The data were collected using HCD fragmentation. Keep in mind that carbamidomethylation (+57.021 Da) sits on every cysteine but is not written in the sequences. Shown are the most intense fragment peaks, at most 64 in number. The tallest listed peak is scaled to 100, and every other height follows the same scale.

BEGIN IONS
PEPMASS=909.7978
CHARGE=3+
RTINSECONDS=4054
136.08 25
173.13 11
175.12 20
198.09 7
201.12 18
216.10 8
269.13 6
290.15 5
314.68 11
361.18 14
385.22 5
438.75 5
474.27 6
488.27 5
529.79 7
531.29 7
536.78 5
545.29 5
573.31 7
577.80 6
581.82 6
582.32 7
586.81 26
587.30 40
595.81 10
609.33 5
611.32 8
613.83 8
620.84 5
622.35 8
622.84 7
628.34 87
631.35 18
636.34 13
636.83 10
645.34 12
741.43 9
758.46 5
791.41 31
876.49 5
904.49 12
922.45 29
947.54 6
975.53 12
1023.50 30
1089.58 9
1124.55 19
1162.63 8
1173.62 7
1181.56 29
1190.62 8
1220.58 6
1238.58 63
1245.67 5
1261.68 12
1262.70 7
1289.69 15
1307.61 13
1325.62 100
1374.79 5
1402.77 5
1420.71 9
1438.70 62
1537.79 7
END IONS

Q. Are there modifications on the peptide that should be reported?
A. No, none to report.

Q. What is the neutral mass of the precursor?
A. Taking the proton mass 1.00728 off the m/z and then multiplying by 3 gives 2726.372 Da.

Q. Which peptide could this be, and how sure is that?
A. DIRKDLYANTVLSGGTTMYPGIADR 99%

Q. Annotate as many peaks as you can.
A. 175.12 -> y1; 290.15 -> y2; 361.18 -> y3; 474.27 -> y4; 531.29 -> y5; 791.41 -> y7; 922.45 -> y8; 1023.50 -> y9; 1124.55 -> y10; 1181.56 -> y11; 1238.58 -> y12; 1325.62 -> y13; 1438.70 -> y14; 385.22 -> b3; 628.34 -> b5; 314.68 -> b5^2; 741.43 -> b6; 904.49 -> b7; 975.53 -> b8; 488.27 -> b8^2; 545.29 -> b9^2; 1190.62 -> b10; 595.81 -> b10^2; 1289.69 -> b11; 645.34 -> b11^2; 1402.77 -> b12; 1220.58 -> y12-H2O; 1307.61 -> y13-H2O; 611.32 -> b5-NH3; 536.78 -> b9-NH3^2; 586.81 -> b10-H2O^2; 587.30 -> b10-NH3^2; 636.34 -> b11-H2O^2; 636.83 -> b11-NH3^2; 201.12 -> a2; 876.49 -> a7; 198.09 -> int(NT-H2O); 216.10 -> int(NT); 136.08 -> imm Y

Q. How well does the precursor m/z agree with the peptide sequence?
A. The theoretical value, m/z 909.7972, yields a relative error of +0.7 ppm.

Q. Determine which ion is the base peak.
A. Ion y13 is the peak at m/z 1325.62: the last 13 residues (SGGTTMYPGIADR), charge 1+.